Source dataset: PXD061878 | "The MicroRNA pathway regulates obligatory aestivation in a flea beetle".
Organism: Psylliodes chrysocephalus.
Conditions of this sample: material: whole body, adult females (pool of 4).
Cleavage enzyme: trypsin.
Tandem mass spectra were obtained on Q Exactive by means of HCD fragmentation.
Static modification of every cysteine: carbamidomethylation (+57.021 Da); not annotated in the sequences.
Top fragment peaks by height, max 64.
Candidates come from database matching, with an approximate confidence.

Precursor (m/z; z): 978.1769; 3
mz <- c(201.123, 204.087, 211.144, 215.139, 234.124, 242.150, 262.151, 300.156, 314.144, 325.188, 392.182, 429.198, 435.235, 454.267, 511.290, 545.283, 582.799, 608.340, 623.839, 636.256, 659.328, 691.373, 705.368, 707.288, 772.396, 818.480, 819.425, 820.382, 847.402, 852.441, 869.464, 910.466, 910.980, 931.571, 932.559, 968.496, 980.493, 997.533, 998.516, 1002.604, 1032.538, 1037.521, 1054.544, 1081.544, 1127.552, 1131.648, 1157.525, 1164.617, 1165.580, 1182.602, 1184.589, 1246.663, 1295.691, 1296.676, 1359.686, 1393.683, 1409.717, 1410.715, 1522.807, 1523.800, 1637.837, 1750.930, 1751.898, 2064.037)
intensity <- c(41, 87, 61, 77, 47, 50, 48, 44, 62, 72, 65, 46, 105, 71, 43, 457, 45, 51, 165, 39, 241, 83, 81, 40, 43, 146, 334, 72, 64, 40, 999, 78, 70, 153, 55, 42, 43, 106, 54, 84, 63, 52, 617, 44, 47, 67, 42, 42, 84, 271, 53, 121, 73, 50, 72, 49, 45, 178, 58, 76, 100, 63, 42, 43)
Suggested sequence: PIDKGPPILAEDYLDIQGQPINPWSR [99%]
Modified residues: none; Formula: C134H206N34O40; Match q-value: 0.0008; Protein match: Vacuolar proton pump subunit B (PSYICH_LOCUS592, A0A9P0CH32); Species: Psylliodes chrysocephalus
Peak assignments:
211.14	b(2)
242.15	int IQ
262.15	y(2)
314.14	int QGQ
325.19	int PIN
392.18	int DYL
429.20	int LAED
435.24	y(7)^2+
454.27	b(4)
511.29	b(5)
545.28	y(4)
582.80	y(10)-H2O^2+
608.34	b(6)
623.84	b(12)^2+
659.33	y(5)
705.37	b(13)^2+
818.48	b(8)
819.43	b(15)^2+
852.44	y(7)-NH3
869.46	y(7)
931.57	b(9)
968.50	b(18)^2+
980.49	y(8)-NH3
997.53	y(8)
1002.60	b(10)
1032.54	b(19)^2+
1037.52	y(9)-NH3
1054.54	y(9)
1131.65	b(11)
1165.58	y(10)-NH3
1182.60	y(10)
1246.66	b(12)
1295.69	y(11)
1393.68	y(12)-NH3
1409.72	b(13)
1410.72	y(12)
1522.81	b(14)
1523.80	y(13)
1637.84	b(15)
1750.93	b(16)
2064.04	b(19)